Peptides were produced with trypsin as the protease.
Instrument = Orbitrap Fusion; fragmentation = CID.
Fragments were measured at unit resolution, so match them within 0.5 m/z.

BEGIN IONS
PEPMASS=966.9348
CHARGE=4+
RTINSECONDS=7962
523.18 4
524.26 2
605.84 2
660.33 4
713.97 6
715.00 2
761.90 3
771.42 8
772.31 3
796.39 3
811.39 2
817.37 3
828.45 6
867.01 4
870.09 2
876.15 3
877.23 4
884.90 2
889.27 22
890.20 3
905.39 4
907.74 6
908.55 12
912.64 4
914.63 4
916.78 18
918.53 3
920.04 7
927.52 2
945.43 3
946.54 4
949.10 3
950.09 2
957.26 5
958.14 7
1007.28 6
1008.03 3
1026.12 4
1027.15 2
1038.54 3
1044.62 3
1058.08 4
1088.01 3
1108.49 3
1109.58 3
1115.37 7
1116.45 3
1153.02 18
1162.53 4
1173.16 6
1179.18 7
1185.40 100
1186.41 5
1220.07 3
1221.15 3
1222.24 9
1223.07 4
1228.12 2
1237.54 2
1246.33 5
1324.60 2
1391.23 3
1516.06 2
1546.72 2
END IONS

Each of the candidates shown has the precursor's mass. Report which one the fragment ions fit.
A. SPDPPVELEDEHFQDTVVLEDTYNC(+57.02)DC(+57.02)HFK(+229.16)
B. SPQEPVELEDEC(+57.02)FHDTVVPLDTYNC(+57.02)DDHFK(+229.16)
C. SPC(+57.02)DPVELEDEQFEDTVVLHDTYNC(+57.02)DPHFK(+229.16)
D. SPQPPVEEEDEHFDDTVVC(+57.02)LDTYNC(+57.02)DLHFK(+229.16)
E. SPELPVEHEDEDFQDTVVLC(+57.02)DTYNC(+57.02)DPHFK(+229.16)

Candidate D: SPQPPVEEEDEHFDDTVVC(+57.02)LDTYNC(+57.02)DLHFK(+229.16).

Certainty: high, 99%
Peak labels: 660.33 y3, 771.42 y10^2+, 1026.12 b18^2+, 1108.49 b10, 1109.58 b10 isotope, 1220.07 b21^2+, 1237.54 b11, 1246.33 y18^2+, 1546.72 b26^2+